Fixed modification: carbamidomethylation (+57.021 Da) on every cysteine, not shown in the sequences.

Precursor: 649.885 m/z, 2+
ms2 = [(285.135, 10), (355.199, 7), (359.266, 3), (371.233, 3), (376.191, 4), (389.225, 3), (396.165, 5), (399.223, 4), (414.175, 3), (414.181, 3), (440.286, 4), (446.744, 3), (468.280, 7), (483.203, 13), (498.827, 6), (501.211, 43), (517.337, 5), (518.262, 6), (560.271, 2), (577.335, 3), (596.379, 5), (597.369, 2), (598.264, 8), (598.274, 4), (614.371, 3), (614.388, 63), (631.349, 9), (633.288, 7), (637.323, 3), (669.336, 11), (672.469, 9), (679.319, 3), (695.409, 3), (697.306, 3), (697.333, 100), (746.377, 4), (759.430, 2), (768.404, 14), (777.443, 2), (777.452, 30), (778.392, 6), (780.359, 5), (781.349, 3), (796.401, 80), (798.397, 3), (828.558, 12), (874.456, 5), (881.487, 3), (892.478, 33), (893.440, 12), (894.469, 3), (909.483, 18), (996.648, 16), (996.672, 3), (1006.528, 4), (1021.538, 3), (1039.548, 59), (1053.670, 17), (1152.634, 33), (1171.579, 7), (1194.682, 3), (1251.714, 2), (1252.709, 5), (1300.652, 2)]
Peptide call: NMGPAGVTLVVIK
ID confidence: near certain
Elemental formula: C58H103N15O16S; Calculated monoisotopic mass: 1297.7428 Da; Share of listed intensity explained: 9%; Bond coverage: 5 of 12; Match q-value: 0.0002; From protein: Phosphoserine aminotransferase (serC, A0A3M7LCU4); Organism: Chryseobacterium nematophagum; Measured neutral mass: 1297.755 Da; Order not shown by the fragments: N1-M2, P4-A5, G6-V7, T8-V10, V11-K13
Interpreted peaks:
y3 359.266
y6 672.469
y8 828.558
y10 996.648
y10²⁺ 498.827
y11 1053.670
GVTL internal 371.233
Probable co-eluting peptide: HFESPVVLFDYPKEIK, charge 3, m/z 650.02; its peaks: b2 285.135, b3 414.181, b4 501.211, y4 517.337, b5 598.264, y5 614.388, b6 697.333, y6 777.452, b7 796.401, y7 892.478, b8 909.483, y8 1039.548, y9 1152.634, b10 1171.579

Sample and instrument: The material is from Chryseobacterium nematophagum. Recorded for this sample: material: culture supernatant (secreted proteins); time: overnight culture; extract: TCA precipitation. Proteins were proteolysed with trypsin. The mass spectrometer used for acquisition was timsTOF HT.